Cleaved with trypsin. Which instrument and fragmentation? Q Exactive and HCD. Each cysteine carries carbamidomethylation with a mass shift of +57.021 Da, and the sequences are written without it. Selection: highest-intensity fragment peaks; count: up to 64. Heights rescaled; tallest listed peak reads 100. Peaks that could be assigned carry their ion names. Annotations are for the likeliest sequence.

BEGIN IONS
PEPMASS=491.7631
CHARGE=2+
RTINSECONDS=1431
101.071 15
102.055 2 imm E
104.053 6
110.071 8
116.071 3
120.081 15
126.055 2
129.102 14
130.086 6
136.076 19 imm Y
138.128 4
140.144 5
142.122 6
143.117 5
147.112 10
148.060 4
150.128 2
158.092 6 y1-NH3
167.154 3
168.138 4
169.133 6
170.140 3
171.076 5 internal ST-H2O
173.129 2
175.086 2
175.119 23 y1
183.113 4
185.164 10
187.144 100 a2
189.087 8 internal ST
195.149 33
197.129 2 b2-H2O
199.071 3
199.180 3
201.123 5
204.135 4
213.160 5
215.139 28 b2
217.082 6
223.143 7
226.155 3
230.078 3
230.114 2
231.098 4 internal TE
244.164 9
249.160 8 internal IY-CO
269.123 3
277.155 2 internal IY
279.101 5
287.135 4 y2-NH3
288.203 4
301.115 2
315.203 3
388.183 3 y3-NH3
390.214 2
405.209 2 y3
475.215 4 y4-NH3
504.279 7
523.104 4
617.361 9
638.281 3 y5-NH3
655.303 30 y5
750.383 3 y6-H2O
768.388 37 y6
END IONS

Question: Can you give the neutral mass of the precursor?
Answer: 981.512 Da, obtained as 2 × (m/z − 1.00728).

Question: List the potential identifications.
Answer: TIIYSTER
ID confidence: 95%
Other possibilities: -

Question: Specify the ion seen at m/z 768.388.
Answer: The signal at m/z 768.388 corresponds to y6, namely the last 6 residues (IYSTER), charge 1+.

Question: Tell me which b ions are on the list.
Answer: b2.

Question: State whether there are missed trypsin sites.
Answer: Missed cleavages: none.